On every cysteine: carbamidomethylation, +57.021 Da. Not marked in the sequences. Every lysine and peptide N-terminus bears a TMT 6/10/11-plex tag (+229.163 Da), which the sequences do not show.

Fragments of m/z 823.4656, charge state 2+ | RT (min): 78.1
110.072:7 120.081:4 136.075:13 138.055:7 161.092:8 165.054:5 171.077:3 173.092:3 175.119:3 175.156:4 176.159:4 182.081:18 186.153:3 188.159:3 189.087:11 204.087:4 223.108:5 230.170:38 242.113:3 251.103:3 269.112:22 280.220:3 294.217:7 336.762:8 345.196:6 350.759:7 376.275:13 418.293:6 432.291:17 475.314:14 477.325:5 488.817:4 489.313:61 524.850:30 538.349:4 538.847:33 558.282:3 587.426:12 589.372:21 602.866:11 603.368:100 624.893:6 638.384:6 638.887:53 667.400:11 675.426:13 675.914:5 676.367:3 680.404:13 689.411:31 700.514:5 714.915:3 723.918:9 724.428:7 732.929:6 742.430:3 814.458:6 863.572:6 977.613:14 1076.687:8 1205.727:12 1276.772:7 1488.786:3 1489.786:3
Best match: KLYNVEATSY (very strong, 99%)
Modifications: only the fixed ones | Formula: C70[13C]8H122N14[15N]2O22 | Precursor mass error: +2.3 ppm | Matched intensity: 57% | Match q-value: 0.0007 | Measured neutral mass: 1644.917 Da | Residues whose order the peaks leave open: none
Fragment annotation:
110.072 7 unknown
120.081 4 unknown
136.075 13 Y immonium
138.055 7 unknown
161.092 8 internal TS-CO
165.054 5 unknown
171.077 3 internal TS-H2O
173.092 3 internal AT
175.119 3 unknown
175.156 4 unknown
176.159 4 unknown
182.081 18 y1
186.153 3 unknown
188.159 3 unknown
189.087 11 internal TS
204.087 4 unknown
223.108 5 unknown
230.170 38 cleaved tag
242.113 3 unknown
251.103 3 y2-H2O
269.112 22 y2
280.220 3 unknown
294.217 7 unknown
336.762 8 unknown
345.196 6 unknown
350.759 7 unknown
376.275 13 unknown
418.293 6 unknown
432.291 17 unknown
475.314 14 unknown
477.325 5 unknown
488.817 4 unknown
489.313 61 unknown
524.850 30 unknown
538.349 4 unknown
538.847 33 b5²⁺
558.282 3 unknown
587.426 12 b1
589.372 21 unknown
602.866 11 unknown
603.368 100 b6²⁺
624.893 6 unknown
638.384 6 unknown
638.887 53 b7²⁺
667.400 11 unknown
675.426 13 unknown
675.914 5 unknown
676.367 3 unknown
680.404 13 b8-H2O²⁺
689.411 31 b8²⁺
700.514 5 b2
714.915 3 unknown
723.918 9 b9-H2O²⁺
724.428 7 unknown
732.929 6 b9²⁺
742.430 3 unknown
814.458 6 prec-H2O²⁺
863.572 6 b3
977.613 14 b4
1076.687 8 b5
1205.727 12 b6
1276.772 7 b7
1488.786 3 unknown
1489.786 3 unknown

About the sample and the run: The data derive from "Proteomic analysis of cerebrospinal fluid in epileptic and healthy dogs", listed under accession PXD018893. Sample organism: Canis lupus familiaris. Conditions of this sample: material: cerebrospinal fluid. Protein cleavage by trypsin. Mass spectrometer: Q Exactive Plus.